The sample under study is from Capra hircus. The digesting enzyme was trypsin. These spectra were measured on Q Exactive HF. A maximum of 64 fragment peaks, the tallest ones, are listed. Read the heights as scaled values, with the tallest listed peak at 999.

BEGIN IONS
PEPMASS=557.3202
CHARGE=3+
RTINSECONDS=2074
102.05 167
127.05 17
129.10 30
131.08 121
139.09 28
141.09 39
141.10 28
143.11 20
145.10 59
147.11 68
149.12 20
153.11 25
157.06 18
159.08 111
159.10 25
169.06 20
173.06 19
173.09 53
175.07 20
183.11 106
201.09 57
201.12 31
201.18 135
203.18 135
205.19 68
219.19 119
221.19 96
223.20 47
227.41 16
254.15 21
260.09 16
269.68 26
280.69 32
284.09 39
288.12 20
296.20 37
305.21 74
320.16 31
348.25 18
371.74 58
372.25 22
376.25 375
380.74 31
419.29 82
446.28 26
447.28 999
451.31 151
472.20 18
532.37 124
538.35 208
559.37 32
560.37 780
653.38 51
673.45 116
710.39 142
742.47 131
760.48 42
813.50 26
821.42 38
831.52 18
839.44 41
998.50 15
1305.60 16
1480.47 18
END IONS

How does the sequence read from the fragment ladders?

The neutral mass calculated from the precursor m/z 557.3202 and charge 3+ is 1668.939 Da.

With water plus a proton (19.018) as the starting point, the y ladder from the C-terminus reads:
y1 451.31: +432.29 = K(+304.21)
y2 538.35: +87.04 = S
y3 653.38: +115.03 = D
y4 710.39: +57.01 = G
y5 839.44: +129.05 = E
From the last y ion up to MH+: 830.51 = a gap, not read here

Take a proton (1.007) as the start and read the b series from the N-terminus:
b1 376.25: +375.24 = A with the terminal +304.21
b2 447.28: +71.03 = A
b3 560.37: +113.09 = L/I
b4 673.45: +113.08 = L/I
b5 760.48: +87.03 = S
b6 831.52: +71.04 = A

The sequence assigned to this spectrum is (+304.21)-AAIISAEGDSK(+304.21), and its computed mass is 1668.951 Da. These steps cannot tell L from I.

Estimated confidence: 99%
Ion assignments: 102.05: immonium E; 131.08: internal SA-CO; 159.08: internal SA; 173.06: internal GD; 173.09: internal AE-CO; 183.11: internal IS-H2O; 201.09: internal AE; 201.12: internal IS; 269.68: y2²⁺; 288.12: internal SAE; 305.21: whole tag; 348.25: a1; 376.25: b1; 419.29: a2; 447.28: b2; 451.31: y1; 532.37: a3; 538.35: y2; 560.37: b3; 653.38: y3; 673.45: b4; 710.39: y4; 742.47: b5-H2O; 760.48: b5; 813.50: b6-H2O; 821.42: y5-H2O; 831.52: b6; 839.44: y5